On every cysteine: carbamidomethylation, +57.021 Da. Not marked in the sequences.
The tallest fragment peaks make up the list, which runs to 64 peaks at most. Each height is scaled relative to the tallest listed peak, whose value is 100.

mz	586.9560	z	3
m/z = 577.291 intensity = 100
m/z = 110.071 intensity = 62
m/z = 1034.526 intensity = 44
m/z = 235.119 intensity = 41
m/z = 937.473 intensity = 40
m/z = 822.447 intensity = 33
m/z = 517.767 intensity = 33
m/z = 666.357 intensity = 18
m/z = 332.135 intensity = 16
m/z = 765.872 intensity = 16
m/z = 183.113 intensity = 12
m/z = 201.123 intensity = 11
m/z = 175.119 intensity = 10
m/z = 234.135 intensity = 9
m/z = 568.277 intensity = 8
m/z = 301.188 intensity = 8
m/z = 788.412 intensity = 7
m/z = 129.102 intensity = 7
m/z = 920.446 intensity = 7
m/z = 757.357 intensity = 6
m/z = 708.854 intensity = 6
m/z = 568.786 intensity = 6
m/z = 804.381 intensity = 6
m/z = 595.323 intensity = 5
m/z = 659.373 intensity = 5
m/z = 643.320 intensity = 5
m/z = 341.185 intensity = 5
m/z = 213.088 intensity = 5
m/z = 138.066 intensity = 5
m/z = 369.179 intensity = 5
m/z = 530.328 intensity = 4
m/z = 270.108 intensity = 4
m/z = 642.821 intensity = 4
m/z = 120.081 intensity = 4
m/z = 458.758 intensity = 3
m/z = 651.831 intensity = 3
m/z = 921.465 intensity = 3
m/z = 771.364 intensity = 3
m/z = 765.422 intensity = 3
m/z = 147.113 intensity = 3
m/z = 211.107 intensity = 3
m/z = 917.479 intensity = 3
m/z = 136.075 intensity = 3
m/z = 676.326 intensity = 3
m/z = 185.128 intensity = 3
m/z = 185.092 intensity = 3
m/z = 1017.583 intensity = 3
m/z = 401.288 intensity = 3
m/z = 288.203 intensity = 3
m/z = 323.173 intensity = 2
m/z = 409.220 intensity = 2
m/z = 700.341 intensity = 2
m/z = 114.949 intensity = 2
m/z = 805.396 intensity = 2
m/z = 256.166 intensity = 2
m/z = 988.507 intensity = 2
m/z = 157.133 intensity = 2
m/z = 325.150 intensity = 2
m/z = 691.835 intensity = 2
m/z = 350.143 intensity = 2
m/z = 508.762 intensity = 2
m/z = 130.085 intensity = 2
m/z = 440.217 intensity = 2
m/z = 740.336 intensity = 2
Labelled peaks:
| m/z | ion |
|---|---|
| 175.119 | y(1) |
| 288.203 | y(2) |
| 401.288 | y(3) |
| 530.328 | y(4) |
| 659.373 | y(5) |
| 788.412 | y(6) |
| 458.758 | y(7) 2+ |
| 651.831 | y(10) 2+ |
| 708.854 | y(11) 2+ |
| 765.872 | y(12) 2+ |
| 642.821 | y(10)-H2O 2+ |
| 643.320 | y(10)-NH3 2+ |
| 700.341 | y(11)-NH3 2+ |
| 757.357 | y(12)-NH3 2+ |
| 211.107 | b(2)-H2O |
| 325.150 | b(3)-H2O |
| 201.123 | a(2) |
Shortlist:
- EVNNQEEKEEELLR 90%
PTMs: none; Chemical formula: C72H119N21O30; Monoisotopic mass: 1757.8432 Da; Bonds covered: 10 of 13; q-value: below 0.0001; Measured neutral mass: 1757.846 Da; Stretches of unproven order: E1-V2, Q5-E7
Likely interfering peptide: HPDGVASVSFR/2 at m/z 586.30, with b(2) 235.119, y(3) 409.220, y(5) 595.323, y(6) 666.357, y(7) 765.422, y(8) 822.447, y(9) 937.473, y(10) 1034.526

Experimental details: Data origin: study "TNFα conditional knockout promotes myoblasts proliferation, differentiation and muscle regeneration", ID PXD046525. The sample was prepared from Mus musculus. Sample conditions: material: primary myoblasts; genotype: floxed control (Tnf flox); time: 2 days differentiation; extract: nuclear protein fraction. The enzyme used for digestion was trypsin. These are HCD spectra acquired on Orbitrap Exploris 480.